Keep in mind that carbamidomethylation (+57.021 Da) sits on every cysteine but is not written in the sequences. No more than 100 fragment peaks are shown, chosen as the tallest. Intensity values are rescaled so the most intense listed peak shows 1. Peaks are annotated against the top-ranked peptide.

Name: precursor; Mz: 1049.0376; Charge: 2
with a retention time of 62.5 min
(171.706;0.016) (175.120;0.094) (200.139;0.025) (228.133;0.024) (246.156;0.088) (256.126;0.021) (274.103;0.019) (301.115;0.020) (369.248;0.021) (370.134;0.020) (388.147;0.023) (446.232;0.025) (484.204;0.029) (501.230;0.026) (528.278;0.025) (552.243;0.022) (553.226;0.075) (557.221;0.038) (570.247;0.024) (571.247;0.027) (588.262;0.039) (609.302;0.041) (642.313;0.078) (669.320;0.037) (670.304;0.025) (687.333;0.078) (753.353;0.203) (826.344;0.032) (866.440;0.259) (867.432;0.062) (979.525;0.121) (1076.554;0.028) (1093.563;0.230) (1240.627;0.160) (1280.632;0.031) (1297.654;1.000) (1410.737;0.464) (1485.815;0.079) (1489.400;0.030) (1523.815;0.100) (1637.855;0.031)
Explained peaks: 175.120: y1 +R, 246.156: y2 +A, 446.232: y4 +AE, 609.302: y5 +Y, 753.353: y7 +GS, 866.440: y8 +L, 979.525: y9 +I, 1093.563: y10 +N, 1240.627: y11 +F, 1297.654: y12 +G, 1410.737: y13 +I, 1523.815: y14 +L, 1637.855: y15 +N, 687.333: b7, 1076.554: y10-NH3, 1280.632: y12-NH3, 256.126: b3-H2O, 557.221: b6-NH3, 669.320: b7-H2O, 670.304: b7-NH3, 200.139: internal-NL-CO, 228.133: internal-NL, 274.103: internal-SGE, 301.115: internal-GEN, 388.147: internal-SGEN
Peptide candidates:
* VSSGENLIGFNILGSYAEAR	confident
Modified residues: none
Elemental formula: C92H145N25O31
Calculated monoisotopic mass: 2096.0538 Da
Precursor mass error: +3.2 ppm
Intensity explained: 84%
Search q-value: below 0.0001
Residues whose order the peaks leave open: V1-E5, G14-S15, A17-E18

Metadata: Peptides were generated by digestion with trypsin. For these measurements the instrument was Q Exactive HF and fragmentation was done by HCD.